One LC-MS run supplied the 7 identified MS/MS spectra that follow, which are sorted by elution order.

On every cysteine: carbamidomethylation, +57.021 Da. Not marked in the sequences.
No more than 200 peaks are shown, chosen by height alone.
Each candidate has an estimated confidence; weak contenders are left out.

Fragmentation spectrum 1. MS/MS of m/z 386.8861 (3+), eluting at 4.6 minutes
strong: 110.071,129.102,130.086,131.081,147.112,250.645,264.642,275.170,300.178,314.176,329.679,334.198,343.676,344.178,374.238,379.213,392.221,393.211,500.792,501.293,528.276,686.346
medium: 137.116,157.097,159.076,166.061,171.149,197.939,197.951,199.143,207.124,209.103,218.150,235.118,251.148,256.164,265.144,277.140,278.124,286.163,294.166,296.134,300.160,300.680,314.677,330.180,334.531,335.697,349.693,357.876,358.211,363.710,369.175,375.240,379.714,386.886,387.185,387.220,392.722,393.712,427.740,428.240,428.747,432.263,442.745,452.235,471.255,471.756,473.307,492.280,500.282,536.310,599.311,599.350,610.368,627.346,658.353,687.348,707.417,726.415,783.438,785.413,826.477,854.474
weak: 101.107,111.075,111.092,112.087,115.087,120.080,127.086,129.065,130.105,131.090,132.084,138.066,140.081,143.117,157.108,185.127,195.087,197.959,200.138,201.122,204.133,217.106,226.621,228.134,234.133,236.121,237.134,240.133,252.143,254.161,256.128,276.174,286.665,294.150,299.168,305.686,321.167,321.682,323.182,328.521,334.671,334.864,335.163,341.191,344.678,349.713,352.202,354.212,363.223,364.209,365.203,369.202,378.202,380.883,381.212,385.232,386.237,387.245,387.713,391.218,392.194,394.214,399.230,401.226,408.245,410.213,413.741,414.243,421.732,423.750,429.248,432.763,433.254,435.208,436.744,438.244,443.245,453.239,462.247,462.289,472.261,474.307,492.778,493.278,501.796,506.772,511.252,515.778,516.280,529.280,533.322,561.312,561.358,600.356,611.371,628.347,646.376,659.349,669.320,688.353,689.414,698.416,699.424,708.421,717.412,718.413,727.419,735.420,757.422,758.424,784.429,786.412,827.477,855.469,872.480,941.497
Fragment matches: immonium K (101.107) | immonium H (110.071) | immonium H+i (111.075) | immonium R-NH3 (112.087) | internal GA (129.065) | y1-H2O (129.102) | y1-NH3 (130.086) | y1-H2O+i (130.105) | a2 (131.081) | y1-NH3+i (131.090) | a2+i (132.084) | y1 (147.112) | internal VG (157.097) | b2 (159.076) | internal VV-CO (171.149) | internal VV (199.143) | y2-H2O (200.138) | y2-NH3 (201.122) | internal PH-CO (207.124) | internal AH (209.103) | y2 (218.150) | b4^2 (226.621) | internal VGA (228.134) | internal PH (235.118) | internal PH+i (236.121) | internal HV (237.134) | internal RP (254.161) | internal VVG (256.164) | y3 (275.170) | y3+i (276.174) | b3-H2O (278.124) | internal HR (294.166) | b3 (296.134) | y6^2 (305.686) | y9^3 (334.198) | y9^3+i (334.531) | b6-H2O^2 (334.671) | y9^3+2i (334.864) | b6-NH3^2 (335.163) | b6^2 (343.676) | b6^2+i (344.178) | b6^2+2i (344.678) | y7^2 (354.212) | y10^3 (357.876) | y10^3+i (358.211) | internal AHR (365.203) | y4 (374.238) | y4+i (375.240) | precursor-H2O^3 (380.883) | precursor-NH3^3 (381.212) | precursor^3 (386.886) | precursor^3+i (387.220) | internal HRP (391.218) | b7^2 (393.211) | b7^2+i (393.712) | b7^2+2i (394.214) | y8-NH3^2 (423.750) | y8^2 (432.263) | y8^2+i (432.763) | internal PHVV (433.254) | b4-NH3 (435.208) | b8^2 (442.745) | b8^2+i (443.245) | b4 (452.235) | b4+i (453.239) | b9-H2O^2 (462.247) | b9^2 (471.255) | b9^2+i (471.756) | b9^2+2i (472.261) | y5 (473.307) | y5+i (474.307) | y9-NH3^2 (492.280) | y9-NH3^2+i (492.778) | y9-NH3^2+2i (493.278) | y9^2 (500.792) | y9^2+i (501.293) | y9^2+2i (501.796) | b10^2 (506.772) | internal HRPH (528.276) | internal HRPH+i (529.280) | y10^2 (536.310) | internal PHVVGA (561.312) | y6 (610.368) | y6+i (611.371) | a6 (658.353) | b6-NH3 (669.320) | b6 (686.346) | b6+i (687.348) | b6+2i (688.353) | y7 (707.417) | y7+i (708.421) | a7 (757.422) | a7+i (758.424) | b7 (785.413) | b7+i (786.412) | b9 (941.497)
Candidate sequences:
* SAHRPHVVGAK (0.99)

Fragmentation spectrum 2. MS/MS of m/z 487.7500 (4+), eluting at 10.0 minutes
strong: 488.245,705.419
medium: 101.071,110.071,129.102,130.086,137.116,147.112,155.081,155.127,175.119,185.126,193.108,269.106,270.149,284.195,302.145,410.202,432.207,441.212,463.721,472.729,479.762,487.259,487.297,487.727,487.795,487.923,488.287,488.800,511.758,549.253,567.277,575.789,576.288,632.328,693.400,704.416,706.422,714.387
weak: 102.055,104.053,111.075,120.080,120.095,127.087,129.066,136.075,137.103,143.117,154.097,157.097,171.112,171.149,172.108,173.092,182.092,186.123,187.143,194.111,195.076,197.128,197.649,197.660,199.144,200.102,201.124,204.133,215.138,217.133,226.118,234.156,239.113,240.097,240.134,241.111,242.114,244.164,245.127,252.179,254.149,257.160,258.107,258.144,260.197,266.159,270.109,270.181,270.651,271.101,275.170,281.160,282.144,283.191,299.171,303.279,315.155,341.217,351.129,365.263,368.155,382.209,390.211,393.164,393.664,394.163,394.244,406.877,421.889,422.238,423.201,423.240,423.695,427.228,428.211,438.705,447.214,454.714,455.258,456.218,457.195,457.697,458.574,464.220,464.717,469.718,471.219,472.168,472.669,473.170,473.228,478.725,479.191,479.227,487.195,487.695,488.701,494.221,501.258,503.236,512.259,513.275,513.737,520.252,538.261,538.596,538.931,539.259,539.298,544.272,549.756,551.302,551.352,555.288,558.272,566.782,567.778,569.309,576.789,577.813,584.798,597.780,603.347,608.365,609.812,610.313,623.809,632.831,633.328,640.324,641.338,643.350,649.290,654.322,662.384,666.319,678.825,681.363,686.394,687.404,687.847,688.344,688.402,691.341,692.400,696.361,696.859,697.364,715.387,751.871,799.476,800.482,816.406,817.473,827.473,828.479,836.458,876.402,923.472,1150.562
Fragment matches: a1 (101.071) | immonium E (102.055) | immonium H (110.071) | immonium H+i (111.075) | y1-H2O (129.102) | y1-NH3 (130.086) | y1 (147.112) | a2 (172.108) | b2-H2O (182.092) | b2 (200.102) | y2-H2O (257.160) | y2-NH3 (258.144) | y2 (275.170) | b3-H2O (281.160) | b3-NH3 (282.144) | b3 (299.171) | internal ETH (368.155) | b4-H2O (410.202) | y10^3 (421.889) | b4 (428.211) | y8^2 (511.758) | y8^2+i (512.259) | y4 (513.275) | b5-H2O (538.261) | b14^3 (558.272) | y9-NH3^2 (567.277) | y9-NH3^2+i (567.778) | y9^2 (575.789) | y9^2+i (576.288) | y9^2+2i (576.789) | y10^2 (632.328) | y10^2+i (632.831) | y10^2+2i (633.328) | b6-H2O (666.319) | y11-NH3^2 (687.847) | y11-NH3^2+i (688.344) | y11^2 (696.361) | y11^2+i (696.859) | y12-NH3^2 (751.871) | y9 (1150.562)
Candidate sequences:
* QAVEQQIQSHRETHQK as its M+1 isotope (0.90)

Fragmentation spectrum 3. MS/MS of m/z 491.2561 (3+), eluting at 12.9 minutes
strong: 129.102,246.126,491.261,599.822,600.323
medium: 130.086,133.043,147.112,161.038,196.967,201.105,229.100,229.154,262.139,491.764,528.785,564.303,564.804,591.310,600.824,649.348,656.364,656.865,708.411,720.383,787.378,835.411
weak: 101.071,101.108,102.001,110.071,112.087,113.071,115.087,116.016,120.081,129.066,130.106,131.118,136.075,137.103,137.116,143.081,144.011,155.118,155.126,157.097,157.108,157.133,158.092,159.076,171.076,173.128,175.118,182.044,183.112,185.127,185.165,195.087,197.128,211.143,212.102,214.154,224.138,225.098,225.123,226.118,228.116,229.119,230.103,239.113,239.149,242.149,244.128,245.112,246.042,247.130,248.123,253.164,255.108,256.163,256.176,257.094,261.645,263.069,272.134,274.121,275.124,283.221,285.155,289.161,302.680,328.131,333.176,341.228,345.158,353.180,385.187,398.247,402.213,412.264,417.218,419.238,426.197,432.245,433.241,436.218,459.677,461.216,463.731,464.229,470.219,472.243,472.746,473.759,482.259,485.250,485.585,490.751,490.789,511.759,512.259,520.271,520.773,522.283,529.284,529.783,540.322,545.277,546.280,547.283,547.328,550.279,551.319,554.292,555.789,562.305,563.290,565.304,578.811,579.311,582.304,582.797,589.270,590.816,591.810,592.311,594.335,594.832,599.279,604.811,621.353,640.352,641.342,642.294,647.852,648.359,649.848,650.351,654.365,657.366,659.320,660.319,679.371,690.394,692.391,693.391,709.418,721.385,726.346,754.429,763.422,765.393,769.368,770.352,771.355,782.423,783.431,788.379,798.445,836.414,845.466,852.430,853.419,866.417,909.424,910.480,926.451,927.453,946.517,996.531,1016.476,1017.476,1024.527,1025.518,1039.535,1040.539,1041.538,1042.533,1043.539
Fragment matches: immonium Q (101.071) | immonium R-NH3 (112.087) | internal AA-CO (115.087) | a1 (133.043) | internal AA (143.081) | y1-H2O (157.108) | internal IA-CO (157.133) | y1-NH3 (158.092) | y1 (175.118) | internal IA (185.127) | a2 (246.126) | a2+i (247.130) | internal IAA (256.163) | y2-NH3 (272.134) | b2 (274.121) | b2+i (275.124) | y2 (289.161) | internal ALR (341.228) | b3 (345.158) | internal LRQ (398.247) | internal AALR (412.264) | y3 (417.218) | y7-NH3^2 (463.731) | y7-NH3^2+i (464.229) | y7^2 (472.243) | y7^2+i (472.746) | precursor-H2O^3 (485.250) | precursor-H2O^3+i (485.585) | y8-NH3^2 (520.271) | y8-NH3^2+i (520.773) | y8^2 (528.785) | y8^2+i (529.284) | y8^2+2i (529.783) | y4 (545.277) | y4+i (546.280) | y4+2i (547.283) | y9-NH3^2 (555.789) | y9^2 (564.303) | y9^2+i (564.804) | y9^2+2i (565.304) | y10-NH3^2 (591.310) | y10-NH3^2+i (591.810) | y10-NH3^2+2i (592.311) | y10^2 (599.822) | y10^2+i (600.323) | y10^2+2i (600.824) | y5-NH3 (642.294) | y11-NH3^2 (647.852) | y11-NH3^2+i (648.359) | y11^2 (656.364) | y11^2+i (656.865) | y11^2+2i (657.366) | y5 (659.320) | y5+i (660.319) | y6-NH3 (770.352) | y6-NH3+i (771.355) | y6 (787.378) | y6+i (788.379) | y7-NH3 (926.451) | y7-NH3+i (927.453) | y8-NH3 (1039.535) | y8-NH3+i (1040.539) | y8-NH3+2i (1041.538)
Candidate sequences:
* CIAALRQNQQNR (0.99)

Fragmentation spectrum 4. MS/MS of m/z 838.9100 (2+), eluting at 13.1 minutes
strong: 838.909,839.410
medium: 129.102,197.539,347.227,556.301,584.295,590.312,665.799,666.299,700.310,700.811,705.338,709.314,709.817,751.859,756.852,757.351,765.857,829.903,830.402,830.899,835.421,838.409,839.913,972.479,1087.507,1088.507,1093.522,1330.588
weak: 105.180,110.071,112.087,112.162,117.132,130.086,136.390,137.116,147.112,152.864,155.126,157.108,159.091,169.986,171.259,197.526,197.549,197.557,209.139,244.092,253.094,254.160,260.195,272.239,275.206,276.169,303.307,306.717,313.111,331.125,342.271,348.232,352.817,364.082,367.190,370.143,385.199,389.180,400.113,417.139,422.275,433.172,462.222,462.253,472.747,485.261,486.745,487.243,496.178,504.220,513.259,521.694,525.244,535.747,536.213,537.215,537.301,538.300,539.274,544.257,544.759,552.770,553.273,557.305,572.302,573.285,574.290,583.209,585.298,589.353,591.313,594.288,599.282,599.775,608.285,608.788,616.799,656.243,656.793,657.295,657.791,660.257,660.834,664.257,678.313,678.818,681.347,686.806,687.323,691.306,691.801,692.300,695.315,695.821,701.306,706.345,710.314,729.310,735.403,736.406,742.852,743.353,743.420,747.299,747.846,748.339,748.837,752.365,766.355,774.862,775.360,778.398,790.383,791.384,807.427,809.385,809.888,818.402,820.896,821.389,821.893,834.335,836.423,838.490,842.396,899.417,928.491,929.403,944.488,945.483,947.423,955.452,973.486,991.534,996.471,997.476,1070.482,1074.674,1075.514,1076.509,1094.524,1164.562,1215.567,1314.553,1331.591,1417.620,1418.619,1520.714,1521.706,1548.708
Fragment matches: immonium H (110.071) | immonium R-NH3 (112.087) | y1-H2O (129.102) | y1-NH3 (130.086) | y1 (147.112) | internal DQ (244.092) | internal HD (253.094) | b2 (254.160) | y2 (260.195) | internal QDS-H2O (313.111) | internal QDS (331.125) | y3 (347.227) | y3+i (348.232) | b3-H2O (367.190) | b3 (385.199) | y4 (462.253) | a4 (485.261) | b9^2 (486.745) | b9^2+i (487.243) | internal HDQD (496.178) | internal PPGHD (504.220) | b4 (513.259) | internal PMQAP (525.244) | b10-NH3^2 (535.747) | b10^2 (544.257) | b10^2+i (544.759) | a5 (556.301) | a5+i (557.305) | y5-H2O (572.302) | y5-NH3 (573.285) | y5-NH3+i (574.290) | b5 (584.295) | b5+i (585.298) | y5 (590.312) | y5+i (591.313) | b11-H2O^2 (599.282) | b11-NH3^2 (599.775) | b11^2 (608.285) | b11^2+i (608.788) | b12-H2O^2 (656.793) | b12^2 (665.799) | b12^2+i (666.299) | b6 (681.347) | y6-H2O (687.323) | b13-H2O^2 (700.310) | b13-H2O^2+i (700.811) | y6 (705.338) | y6+i (706.345) | b13^2 (709.314) | b13^2+i (709.817) | b13^2+2i (710.314) | y14-H2O^2 (751.859) | y14-H2O^2+i (752.365) | b14-H2O^2 (756.852) | b14-H2O^2+i (757.351) | b14^2 (765.857) | b14^2+i (766.355) | b7 (778.398) | a8 (807.427) | b8-NH3 (818.402) | precursor-H2O^2 (829.903) | precursor-NH3^2 (830.402) | precursor-NH3^2+i (830.899) | b8 (835.421) | b8+i (836.423) | precursor^2 (838.909) | precursor^2+i (839.410) | precursor^2+2i (839.913) | y7 (842.396) | y8 (899.417) | a9 (944.488) | b9-NH3 (955.452) | b9 (972.479) | b9+i (973.486) | y9 (996.471) | y9+i (997.476) | b10-NH3 (1070.482) | y10-H2O (1075.514) | y10-H2O+i (1076.509) | b10 (1087.507) | b10+i (1088.507) | y10 (1093.522) | y10+i (1094.524) | y11 (1164.562) | b11 (1215.567) | b12 (1330.588) | b12+i (1331.591) | b13 (1417.620) | b13+i (1418.619) | y14 (1520.714) | y14+i (1521.706)
Candidate sequences:
* RPMQAPPGHDQDSLK (0.99)

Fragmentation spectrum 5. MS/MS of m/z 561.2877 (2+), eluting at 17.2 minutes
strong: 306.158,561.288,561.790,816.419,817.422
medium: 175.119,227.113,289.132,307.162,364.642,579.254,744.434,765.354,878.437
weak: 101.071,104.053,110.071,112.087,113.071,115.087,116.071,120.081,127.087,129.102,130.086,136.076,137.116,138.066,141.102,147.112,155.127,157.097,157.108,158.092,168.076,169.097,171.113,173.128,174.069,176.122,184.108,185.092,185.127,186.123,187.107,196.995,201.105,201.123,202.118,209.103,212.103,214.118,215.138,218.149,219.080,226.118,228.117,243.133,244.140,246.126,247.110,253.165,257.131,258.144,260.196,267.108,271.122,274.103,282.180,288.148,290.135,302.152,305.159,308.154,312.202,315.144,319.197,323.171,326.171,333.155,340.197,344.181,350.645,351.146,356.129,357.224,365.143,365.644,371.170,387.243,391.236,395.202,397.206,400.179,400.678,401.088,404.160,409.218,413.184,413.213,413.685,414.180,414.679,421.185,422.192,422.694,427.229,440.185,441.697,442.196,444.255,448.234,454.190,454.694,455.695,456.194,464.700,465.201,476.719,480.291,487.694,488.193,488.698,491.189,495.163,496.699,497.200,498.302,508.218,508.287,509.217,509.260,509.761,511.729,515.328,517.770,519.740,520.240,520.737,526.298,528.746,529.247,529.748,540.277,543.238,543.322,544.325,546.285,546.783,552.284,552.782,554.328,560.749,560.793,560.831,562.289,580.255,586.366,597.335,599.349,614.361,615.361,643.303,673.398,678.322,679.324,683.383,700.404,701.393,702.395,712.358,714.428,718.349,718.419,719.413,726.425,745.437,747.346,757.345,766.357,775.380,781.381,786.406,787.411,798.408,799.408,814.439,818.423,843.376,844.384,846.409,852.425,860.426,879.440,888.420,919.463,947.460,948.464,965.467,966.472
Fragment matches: immonium M (104.053) | immonium R-NH3 (112.087) | y1-H2O (157.108) | y1-NH3 (158.092) | internal SV-H2O (169.097) | internal VA (171.113) | internal LS-CO (173.128) | y1 (175.119) | y1+i (176.122) | internal SV (187.107) | internal LS (201.123) | b2-NH3 (227.113) | b2-NH3+i (228.117) | b2 (244.140) | internal SVA (258.144) | internal ASD (274.103) | y2-H2O (288.148) | y2-NH3 (289.132) | y2-NH3+i (290.135) | y2 (306.158) | y2+i (307.162) | b3-NH3 (340.197) | b3 (357.224) | y3-NH3 (404.160) | y3 (421.185) | b4-NH3 (427.229) | b4 (444.255) | y4-NH3 (491.189) | y4 (508.218) | y4+i (509.217) | y9-NH3^2 (509.260) | y9-NH3^2+i (509.761) | a5 (515.328) | y9^2 (517.770) | b5-NH3 (526.298) | b5 (543.322) | b5+i (544.325) | precursor-H2O^2 (552.284) | precursor-H2O^2+i (552.782) | precursor^2 (561.288) | precursor^2+i (561.790) | precursor^2+2i (562.289) | y5 (579.254) | y5+i (580.255) | a6 (586.366) | b6-NH3 (597.335) | b6 (614.361) | b6+i (615.361) | a7 (673.398) | y6 (678.322) | y6+i (679.324) | b7-H2O (683.383) | b7 (701.393) | b7+i (702.395) | y7-H2O (747.346) | y7 (765.354) | y7+i (766.357) | b8-H2O (798.408) | b8-H2O+i (799.408) | b8 (816.419) | b8+i (817.422) | b8+2i (818.423) | y8-H2O (860.426) | y8 (878.437) | y8+i (879.440) | a9 (919.463) | b9 (947.460) | b9+i (948.464)
Candidate sequences:
* SRLSVASDMR (0.99)

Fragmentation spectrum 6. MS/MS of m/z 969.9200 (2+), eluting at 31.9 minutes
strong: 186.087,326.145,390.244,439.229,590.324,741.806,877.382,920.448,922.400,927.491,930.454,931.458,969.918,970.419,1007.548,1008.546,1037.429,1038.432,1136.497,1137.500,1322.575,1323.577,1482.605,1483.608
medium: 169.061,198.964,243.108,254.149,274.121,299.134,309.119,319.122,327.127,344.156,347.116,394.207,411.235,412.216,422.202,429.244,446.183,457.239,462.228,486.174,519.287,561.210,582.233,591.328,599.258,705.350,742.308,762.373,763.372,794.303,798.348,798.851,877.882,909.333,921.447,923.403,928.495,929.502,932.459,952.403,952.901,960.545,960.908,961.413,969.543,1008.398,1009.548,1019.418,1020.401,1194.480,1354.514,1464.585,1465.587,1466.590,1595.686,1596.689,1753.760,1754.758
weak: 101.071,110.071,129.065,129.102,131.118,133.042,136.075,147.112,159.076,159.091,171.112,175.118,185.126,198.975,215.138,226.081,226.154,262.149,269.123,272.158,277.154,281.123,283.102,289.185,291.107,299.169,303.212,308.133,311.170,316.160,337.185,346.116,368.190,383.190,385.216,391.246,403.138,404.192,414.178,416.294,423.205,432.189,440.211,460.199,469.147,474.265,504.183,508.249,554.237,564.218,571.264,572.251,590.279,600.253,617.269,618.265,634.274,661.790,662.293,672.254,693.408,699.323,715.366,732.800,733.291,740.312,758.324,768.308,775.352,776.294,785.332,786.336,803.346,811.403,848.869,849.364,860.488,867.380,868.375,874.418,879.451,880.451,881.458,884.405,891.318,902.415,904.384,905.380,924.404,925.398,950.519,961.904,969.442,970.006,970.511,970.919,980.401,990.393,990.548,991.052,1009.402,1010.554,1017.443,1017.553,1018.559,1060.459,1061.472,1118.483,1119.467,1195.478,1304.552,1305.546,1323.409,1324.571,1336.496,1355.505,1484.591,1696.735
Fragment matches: immonium Q (101.071) | y1-H2O (129.102) | immonium C(cam) (133.042) | y1 (147.112) | internal GT (159.076) | immonium W (159.091) | b2-NH3 (169.061) | b2 (186.087) | internal TI (215.138) | b3-NH3 (226.081) | b3 (243.108) | internal GTI-H2O (254.149) | internal GTI (272.158) | internal IC (274.121) | y2 (303.212) | a4 (316.160) | internal CW-CO (319.122) | b4-H2O (326.145) | b4-NH3 (327.127) | b4 (344.156) | internal CW (347.116) | y3 (390.244) | y3+i (391.246) | a5 (429.244) | internal GTIC (432.189) | b5-H2O (439.229) | b5-NH3 (440.211) | internal CWV (446.183) | b5 (457.239) | internal ICW (460.199) | y4 (519.287) | internal CWVD (561.210) | y5 (590.324) | y5+i (591.328) | b6-H2O (599.258) | b6 (617.269) | y11^2 (661.790) | y11^2+i (662.293) | y6 (705.350) | y12-H2O^2 (732.800) | y12-NH3^2 (733.291) | y12^2 (741.806) | y12^2+i (742.308) | y7 (762.373) | y7+i (763.372) | a7 (775.352) | b7-H2O (785.332) | b7-H2O+i (786.336) | y13^2 (798.348) | y13^2+i (798.851) | b7 (803.346) | y14^2 (848.869) | y14^2+i (849.364) | y15-H2O^2 (868.375) | a8 (874.418) | y15^2 (877.382) | y15^2+i (877.882) | b8-H2O (884.405) | b8 (902.415) | y8-H2O (904.384) | y8-NH3 (905.380) | y8 (922.400) | y8+i (923.403) | y8+2i (924.404) | precursor^2 (969.918) | precursor^2+i (970.419) | precursor^2+2i (970.919) | b9 (1017.443) | y9-H2O (1019.418) | y9-NH3 (1020.401) | y9 (1037.429) | y9+i (1038.432) | y10-H2O (1118.483) | y10-NH3 (1119.467) | y10 (1136.497) | y10+i (1137.500) | y11-NH3 (1305.546) | y11 (1322.575) | y11+i (1323.577) | y11+2i (1324.571) | y12-H2O (1464.585) | y12-NH3 (1465.587) | y12-NH3+i (1466.590) | y12 (1482.605) | y12+i (1483.608) | y13 (1595.686) | y13+i (1596.689) | y14 (1696.735) | y15 (1753.760) | y15+i (1754.758)
Candidate sequences:
* GQGTICWVDCGDAESRK (0.99)

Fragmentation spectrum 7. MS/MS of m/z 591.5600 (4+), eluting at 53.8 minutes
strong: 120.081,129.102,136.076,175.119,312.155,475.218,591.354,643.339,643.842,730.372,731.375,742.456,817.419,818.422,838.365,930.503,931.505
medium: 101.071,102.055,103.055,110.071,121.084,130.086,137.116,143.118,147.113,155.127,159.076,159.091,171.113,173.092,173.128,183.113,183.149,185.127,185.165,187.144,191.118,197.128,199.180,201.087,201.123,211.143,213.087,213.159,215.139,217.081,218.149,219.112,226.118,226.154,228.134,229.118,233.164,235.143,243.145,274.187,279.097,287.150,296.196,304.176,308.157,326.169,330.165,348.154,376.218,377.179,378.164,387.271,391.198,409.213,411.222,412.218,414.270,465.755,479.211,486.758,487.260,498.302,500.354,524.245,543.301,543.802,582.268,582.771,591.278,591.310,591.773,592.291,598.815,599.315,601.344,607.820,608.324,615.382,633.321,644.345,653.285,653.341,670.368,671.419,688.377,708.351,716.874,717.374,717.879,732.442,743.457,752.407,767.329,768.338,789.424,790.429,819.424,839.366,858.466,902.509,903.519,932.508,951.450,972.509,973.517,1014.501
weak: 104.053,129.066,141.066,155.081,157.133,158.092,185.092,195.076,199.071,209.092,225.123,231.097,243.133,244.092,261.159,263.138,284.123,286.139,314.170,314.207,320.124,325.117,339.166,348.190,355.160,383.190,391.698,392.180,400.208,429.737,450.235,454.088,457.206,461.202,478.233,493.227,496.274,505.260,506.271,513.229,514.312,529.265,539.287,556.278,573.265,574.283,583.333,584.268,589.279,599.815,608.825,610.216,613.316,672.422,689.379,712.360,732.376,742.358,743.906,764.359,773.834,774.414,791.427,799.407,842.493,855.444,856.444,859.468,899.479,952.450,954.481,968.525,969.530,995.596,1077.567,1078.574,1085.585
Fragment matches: immonium Q (101.071) | immonium E (102.055) | immonium F (120.081) | immonium F+i (121.084) | y1-H2O (129.102) | y1-NH3 (130.086) | internal SA-H2O (141.066) | y1 (147.113) | internal SA (159.076) | internal AE-CO (173.092) | internal PL-CO (183.149) | internal FA-CO (191.118) | internal SE-H2O (199.071) | internal AE (201.087) | y2-NH3 (201.123) | internal PL (211.143) | internal EL-CO (215.139) | internal SE (217.081) | y2 (218.149) | internal FA (219.112) | internal EL-H2O (225.123) | internal PQ (226.118) | internal KP (226.154) | internal LN (228.134) | internal LF-CO (233.164) | internal EL (243.133) | internal NK (243.145) | internal LF (261.159) | b2-NH3 (287.150) | b2 (304.176) | y6-H2O^2 (308.157) | internal SEL-H2O (312.155) | internal AEL (314.170) | internal SEL (330.165) | internal FAE (348.154) | internal PQE (355.160) | y4 (376.218) | b7-H2O^2 (400.208) | b7^2 (409.213) | y8^2 (429.737) | b8^2 (465.755) | y9^2 (486.758) | y9^2+i (487.260) | y5 (505.260) | internal PQESA (513.229) | b4 (514.312) | b9^2 (539.287) | y10^2 (543.301) | y10^2+i (543.802) | b5-H2O (583.333) | internal PQESAA (584.268) | y11-H2O^2 (598.815) | y11-H2O^2+i (599.315) | y11-H2O^2+2i (599.815) | b5 (601.344) | y11^2 (607.820) | y11^2+i (608.324) | y11^2+2i (608.825) | y6 (633.321) | y12^2 (643.339) | y12^2+i (643.842) | y12^2+2i (644.345) | b6-H2O (670.368) | b6 (688.377) | b6+i (689.379) | y7-H2O (712.360) | y13^2 (716.874) | y13^2+i (717.374) | y13^2+2i (717.879) | y7 (730.372) | y7+i (731.375) | y7+2i (732.376) | a7 (789.424) | a7+i (790.429) | a7+2i (791.427) | b7-H2O (799.407) | b7 (817.419) | b7+i (818.422) | b7+2i (819.424) | y8 (858.466) | y8+i (859.468) | a8 (902.509) | a8+i (903.519) | b8 (930.503) | b8+i (931.505) | b8+2i (932.508) | y9 (972.509) | y9+i (973.517) | b9 (1077.567) | b9+i (1078.574) | y10 (1085.585)
Candidate sequences:
* FRPLSSELFAELNKPQESAAK as its M+1 isotope (0.90)

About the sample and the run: The analysed material came from Homo sapiens. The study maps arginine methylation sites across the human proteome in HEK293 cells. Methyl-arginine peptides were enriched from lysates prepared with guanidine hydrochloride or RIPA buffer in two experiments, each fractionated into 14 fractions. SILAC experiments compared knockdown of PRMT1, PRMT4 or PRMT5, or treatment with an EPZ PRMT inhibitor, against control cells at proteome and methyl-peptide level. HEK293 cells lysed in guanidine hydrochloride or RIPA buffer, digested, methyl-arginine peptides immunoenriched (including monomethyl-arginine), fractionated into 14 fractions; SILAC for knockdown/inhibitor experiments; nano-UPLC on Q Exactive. Recorded for this sample: strain: HEK293; material: cells; extract: total proteome; method: SILAC labelling; fraction: 01. The digesting enzyme was trypsin. Precursor fragmentation: HCD.